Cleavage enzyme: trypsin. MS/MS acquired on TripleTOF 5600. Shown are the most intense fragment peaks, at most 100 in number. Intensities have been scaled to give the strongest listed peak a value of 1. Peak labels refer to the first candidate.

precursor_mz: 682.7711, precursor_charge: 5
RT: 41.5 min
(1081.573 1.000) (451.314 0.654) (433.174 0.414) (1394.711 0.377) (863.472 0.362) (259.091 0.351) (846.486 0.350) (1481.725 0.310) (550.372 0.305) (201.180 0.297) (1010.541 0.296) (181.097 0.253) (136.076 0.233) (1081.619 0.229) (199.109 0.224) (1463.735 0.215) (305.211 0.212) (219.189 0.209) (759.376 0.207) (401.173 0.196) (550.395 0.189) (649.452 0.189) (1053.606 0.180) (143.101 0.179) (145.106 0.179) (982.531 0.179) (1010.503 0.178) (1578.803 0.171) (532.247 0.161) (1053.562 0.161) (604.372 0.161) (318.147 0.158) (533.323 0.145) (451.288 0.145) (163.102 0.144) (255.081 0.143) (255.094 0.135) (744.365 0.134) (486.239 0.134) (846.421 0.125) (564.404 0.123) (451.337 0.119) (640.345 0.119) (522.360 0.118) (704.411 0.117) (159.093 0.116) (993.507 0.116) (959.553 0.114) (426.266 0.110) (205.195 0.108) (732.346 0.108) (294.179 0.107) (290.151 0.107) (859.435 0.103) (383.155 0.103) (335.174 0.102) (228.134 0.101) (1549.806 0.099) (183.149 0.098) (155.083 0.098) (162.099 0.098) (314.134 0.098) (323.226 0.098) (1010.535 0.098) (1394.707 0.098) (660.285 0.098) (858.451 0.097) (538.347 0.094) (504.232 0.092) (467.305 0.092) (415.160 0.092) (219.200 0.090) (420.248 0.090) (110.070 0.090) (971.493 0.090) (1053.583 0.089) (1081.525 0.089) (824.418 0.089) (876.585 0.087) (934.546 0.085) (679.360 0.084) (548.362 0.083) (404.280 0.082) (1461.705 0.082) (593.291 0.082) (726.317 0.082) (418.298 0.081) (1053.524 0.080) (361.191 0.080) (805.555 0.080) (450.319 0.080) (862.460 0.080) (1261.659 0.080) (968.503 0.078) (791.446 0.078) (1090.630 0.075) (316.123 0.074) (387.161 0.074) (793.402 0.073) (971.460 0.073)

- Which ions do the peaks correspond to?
  y1 451.314; y2 550.395; y3 649.452; y5 805.555; y6 876.585; y11++ 704.411; b5 863.472; b6 1010.541; b7 1081.573; b9++ 640.345; b10 1394.707; b11 1481.725; b12 1578.803; b6-NH3 993.507; b9-H2O 1261.659; b11-H2O 1463.735; a7 1053.583; int. VAG 228.134; int. AAF 290.151; int. PTD 314.134; int. PGY 318.147; int. PGYD 433.174; Imm-Y 136.076; tag ion 305.211

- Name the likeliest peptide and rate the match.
  (+304.21)-RMEAAFAPTDSPLPTIPGYDVAGVVVK(+304.21)
Confidence: 0.99
Other possibilities: nothing close

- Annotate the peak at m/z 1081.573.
  m/z 1081.573, ion b7, the first 7 residues (RMEAAFA), charge 1+.

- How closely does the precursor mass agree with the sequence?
  Theoretical m/z 682.7788; mass error -11.3 ppm.

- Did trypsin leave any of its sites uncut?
  The peptide has 1, after R1.

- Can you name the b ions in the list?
  b5, b6, b7, b9, b10, b11 and b12.